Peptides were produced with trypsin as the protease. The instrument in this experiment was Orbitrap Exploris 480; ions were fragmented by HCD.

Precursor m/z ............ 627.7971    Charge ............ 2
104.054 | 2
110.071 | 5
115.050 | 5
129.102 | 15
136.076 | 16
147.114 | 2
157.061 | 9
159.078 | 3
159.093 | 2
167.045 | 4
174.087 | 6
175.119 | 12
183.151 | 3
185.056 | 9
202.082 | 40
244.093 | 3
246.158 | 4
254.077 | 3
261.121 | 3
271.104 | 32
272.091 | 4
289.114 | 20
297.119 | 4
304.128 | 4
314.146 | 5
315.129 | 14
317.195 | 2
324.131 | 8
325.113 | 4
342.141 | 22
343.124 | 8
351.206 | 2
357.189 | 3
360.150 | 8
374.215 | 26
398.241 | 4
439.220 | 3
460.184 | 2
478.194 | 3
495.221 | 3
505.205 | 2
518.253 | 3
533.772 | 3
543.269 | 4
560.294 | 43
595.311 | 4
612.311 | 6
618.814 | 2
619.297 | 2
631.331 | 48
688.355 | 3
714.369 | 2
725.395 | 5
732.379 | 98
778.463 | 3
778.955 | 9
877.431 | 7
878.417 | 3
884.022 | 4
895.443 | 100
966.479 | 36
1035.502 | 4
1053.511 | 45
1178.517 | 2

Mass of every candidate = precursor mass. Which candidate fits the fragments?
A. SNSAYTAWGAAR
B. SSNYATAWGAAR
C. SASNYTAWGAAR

Candidate A: SNSAYTAWGAAR.

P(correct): 99%
Labelled peaks:
- 175.119: y(1)
- 246.158: y(2)
- 317.195: y(3)
- 374.215: y(4)
- 560.294: y(5)
- 631.331: y(6)
- 732.379: y(7)
- 895.443: y(8)
- 966.479: y(9)
- 1053.511: y(10)
- 202.082: b(2)
- 289.114: b(3)
- 360.150: b(4)
- 357.189: y(4)-NH3
- 543.269: y(5)-NH3
- 714.369: y(7)-H2O
- 877.431: y(8)-H2O
- 878.417: y(8)-NH3
- 439.220: y(8)-H2O^2+
- 1035.502: y(10)-H2O
- 518.253: y(10)-H2O^2+
- 185.056: b(2)-NH3
- 271.104: b(3)-H2O
- 272.091: b(3)-NH3
- 342.141: b(4)-H2O
- 343.124: b(4)-NH3
- 505.205: b(5)-H2O
- 174.087: a(2)
- 261.121: a(3)
- 159.078: SA internal
- 136.076: Y immonium
- 159.093: W immonium